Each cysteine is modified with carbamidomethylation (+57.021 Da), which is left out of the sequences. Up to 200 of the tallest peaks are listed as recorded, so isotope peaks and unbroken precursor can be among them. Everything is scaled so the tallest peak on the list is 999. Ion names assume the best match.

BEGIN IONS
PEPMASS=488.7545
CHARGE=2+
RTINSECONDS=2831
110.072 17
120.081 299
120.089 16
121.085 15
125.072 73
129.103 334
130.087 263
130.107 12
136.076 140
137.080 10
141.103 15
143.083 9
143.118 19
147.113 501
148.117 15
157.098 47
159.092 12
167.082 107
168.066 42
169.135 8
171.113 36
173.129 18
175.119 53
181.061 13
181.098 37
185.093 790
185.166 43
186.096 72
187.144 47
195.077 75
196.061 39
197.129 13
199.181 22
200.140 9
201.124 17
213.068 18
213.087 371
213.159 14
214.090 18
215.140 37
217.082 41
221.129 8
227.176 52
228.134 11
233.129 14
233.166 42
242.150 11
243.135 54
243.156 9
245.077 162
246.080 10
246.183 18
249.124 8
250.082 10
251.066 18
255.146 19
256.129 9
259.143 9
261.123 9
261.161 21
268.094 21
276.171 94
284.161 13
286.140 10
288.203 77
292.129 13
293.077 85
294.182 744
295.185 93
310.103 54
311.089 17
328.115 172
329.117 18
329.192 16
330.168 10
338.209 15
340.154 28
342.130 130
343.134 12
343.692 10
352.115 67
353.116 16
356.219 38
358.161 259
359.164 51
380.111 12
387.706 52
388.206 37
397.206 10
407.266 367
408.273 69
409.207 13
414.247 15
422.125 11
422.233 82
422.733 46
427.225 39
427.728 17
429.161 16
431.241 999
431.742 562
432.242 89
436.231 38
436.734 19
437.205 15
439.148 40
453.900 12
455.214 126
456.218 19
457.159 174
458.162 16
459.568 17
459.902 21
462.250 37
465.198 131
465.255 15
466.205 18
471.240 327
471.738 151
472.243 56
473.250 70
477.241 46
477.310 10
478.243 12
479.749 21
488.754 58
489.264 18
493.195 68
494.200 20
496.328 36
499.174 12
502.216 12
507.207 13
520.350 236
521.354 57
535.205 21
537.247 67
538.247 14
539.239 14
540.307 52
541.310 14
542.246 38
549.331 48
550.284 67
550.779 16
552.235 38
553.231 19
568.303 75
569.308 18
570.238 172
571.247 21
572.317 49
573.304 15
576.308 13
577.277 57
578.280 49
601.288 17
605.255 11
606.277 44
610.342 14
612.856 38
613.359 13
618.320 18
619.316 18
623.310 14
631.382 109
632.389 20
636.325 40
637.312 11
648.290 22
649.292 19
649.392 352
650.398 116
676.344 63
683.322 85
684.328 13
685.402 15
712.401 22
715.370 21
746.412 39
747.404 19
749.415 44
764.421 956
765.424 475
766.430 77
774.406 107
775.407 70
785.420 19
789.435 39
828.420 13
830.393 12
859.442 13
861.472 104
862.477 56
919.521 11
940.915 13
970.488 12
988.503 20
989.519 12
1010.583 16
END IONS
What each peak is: 147.113 (y1) | 294.182 (y2) | 407.266 (y3) | 520.350 (y4) | 649.392 (y5) | 764.421 (y6) | 861.472 (y7) | 431.241 (y7++) | 213.087 (b2) | 328.115 (b3) | 457.159 (b4) | 570.238 (b5) | 683.322 (b6) | 830.393 (b7) | 129.103 (y1-H2O) | 130.087 (y1-NH3) | 276.171 (y2-H2O) | 631.382 (y5-H2O) | 746.412 (y6-H2O) | 422.233 (y7-H2O++) | 195.077 (b2-H2O) | 310.103 (b3-H2O) | 439.148 (b4-H2O) | 552.235 (b5-H2O) | 185.093 (a2) | 429.161 (a4) | 542.246 (a5) | 479.749 (parent-H2O++) | 488.754 (parent++) | 199.181 (internal-LL-CO) | 215.140 (internal-EL-CO) | 217.082 (internal-DE-CO) | 227.176 (internal-LL) | 233.166 (internal-LF-CO) | 243.135 (internal-EL) | 245.077 (internal-DE) | 261.161 (internal-LF) | 338.209 (internal-ELL-H2O) | 342.130 (internal-PDE) | 356.219 (internal-ELL) | 358.161 (internal-DEL) | 455.214 (internal-PDEL) | 568.303 (internal-PDELL) | 715.370 (internal-PDELLF) | 120.081 (F immonium) | 121.085 (F immonium 13C) | 130.107 (y1-H2O 13C) | 148.117 (y1 13C) | 186.096 (a2 13C) | 214.090 (b2 13C) | 246.080 (internal-DE 13C) | 295.185 (y2 13C) | 329.117 (b3 13C) | 343.134 (internal-PDE 13C) | 359.164 (internal-DEL 13C) | 408.273 (y3 13C) | 422.733 (y7-H2O++ 13C) | 431.742 (y7++ 13C) | 432.242 (y7++ 13C2) | 456.218 (internal-PDEL 13C) | 458.162 (b4 13C) | 521.354 (y4 13C) | 569.308 (internal-PDELL 13C) | 632.389 (y5-H2O 13C) | 650.398 (y5 13C) | 684.328 (b6 13C) | 765.424 (y6 13C) | 766.430 (y6 13C2) | 862.477 (y7 13C)
Putative peptide: DPDELLFK
Probability correct: 0.99
Calculated monoisotopic mass: 975.4913 Da
Taxon: Homo sapiens
Neutral mass: 975.494 Da
Residues whose order the peaks leave open: none

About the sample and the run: Organism of origin: Homo sapiens. Ions fragmented via HCD.